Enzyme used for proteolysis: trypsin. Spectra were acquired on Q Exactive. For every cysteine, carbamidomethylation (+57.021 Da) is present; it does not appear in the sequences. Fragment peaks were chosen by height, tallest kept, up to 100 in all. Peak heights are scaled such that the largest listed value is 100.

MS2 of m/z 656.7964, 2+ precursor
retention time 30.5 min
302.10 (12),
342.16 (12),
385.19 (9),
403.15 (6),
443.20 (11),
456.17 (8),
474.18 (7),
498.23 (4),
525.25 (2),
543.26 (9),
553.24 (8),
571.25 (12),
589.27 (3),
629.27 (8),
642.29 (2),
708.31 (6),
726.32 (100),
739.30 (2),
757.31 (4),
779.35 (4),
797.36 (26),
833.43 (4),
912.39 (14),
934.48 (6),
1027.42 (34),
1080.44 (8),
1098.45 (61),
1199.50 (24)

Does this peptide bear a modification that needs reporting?
Nope.

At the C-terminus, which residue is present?
That is histidine (H).

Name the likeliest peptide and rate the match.
ITADDAPGETWH, probability 0.99

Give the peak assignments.
443.20 y3, 629.27 y5, 726.32 y6, 797.36 y7, 912.39 y8, 1027.42 y9, 1098.45 y10, 1199.50 y11, 708.31 y6-18, 779.35 y7-18, 1080.44 y10-18, 498.23 b5-18, 403.15 int(TADD), 571.25 int(PGETW)

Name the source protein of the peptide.
Ferredoxin--NADP reductase, leaf isozyme 2, chloroplastic (LFNR2, Q8W493), residues 103 to 114; number of other genes with the same peptide: 1.

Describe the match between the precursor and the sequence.
The calculated value is m/z 656.7938, and the resulting error is +3.9 ppm.

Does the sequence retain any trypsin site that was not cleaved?
Zero missed sites.

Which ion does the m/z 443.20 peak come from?
m/z: 443.20 | Ion: y3 | Description: the last 3 residues (TWH), charge 1+